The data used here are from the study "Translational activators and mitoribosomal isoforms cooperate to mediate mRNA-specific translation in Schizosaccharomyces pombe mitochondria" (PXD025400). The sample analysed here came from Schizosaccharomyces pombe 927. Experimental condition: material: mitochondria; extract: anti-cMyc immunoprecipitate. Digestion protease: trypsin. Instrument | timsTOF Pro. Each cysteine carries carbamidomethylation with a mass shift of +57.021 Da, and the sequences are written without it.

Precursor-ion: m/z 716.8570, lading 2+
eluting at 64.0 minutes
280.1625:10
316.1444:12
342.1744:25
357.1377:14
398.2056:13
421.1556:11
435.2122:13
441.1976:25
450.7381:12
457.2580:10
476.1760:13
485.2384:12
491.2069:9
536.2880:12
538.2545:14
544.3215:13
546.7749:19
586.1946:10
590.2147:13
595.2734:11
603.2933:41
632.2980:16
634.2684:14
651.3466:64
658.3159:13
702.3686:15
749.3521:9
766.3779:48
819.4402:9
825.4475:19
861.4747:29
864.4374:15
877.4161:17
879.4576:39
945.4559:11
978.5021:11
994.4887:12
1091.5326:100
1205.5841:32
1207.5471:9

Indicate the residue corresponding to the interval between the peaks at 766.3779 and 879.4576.
They sit 113.0797 apart, and that matches leucine or isoleucine (L/I) (residue mass 113.0841).

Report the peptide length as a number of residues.
It contains 12 residues.

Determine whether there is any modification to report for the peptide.
No, none.

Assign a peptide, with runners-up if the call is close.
{"VQNPDLDLEAYR": 0.99}

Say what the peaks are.
342.1744 [b3]; 441.1976 [internal-PDLD]; 538.2545 [y4]; 603.2933 [y10²⁺]; 651.3466 [y5]; 658.3159 [y11-H2O²⁺]; 749.3521 [y6-NH3]; 766.3779 [y6]; 879.4576 [y7]; 994.4887 [y8]; 1091.5326 [y9]; 1205.5841 [y10]

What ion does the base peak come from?
The peak at m/z 1091.5326 comes from y9, that is, the last 9 residues (PDLDLEAYR), charge 1+.

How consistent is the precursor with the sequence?
With a calculated m/z of 716.8570, the error comes to 0.0 ppm.

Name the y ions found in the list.
y4, y5, y6, y7, y8, y9 and y10.

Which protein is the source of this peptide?
Fatty acid synthase subunit alpha (fas2, Q10289), residues 1434 to 1445.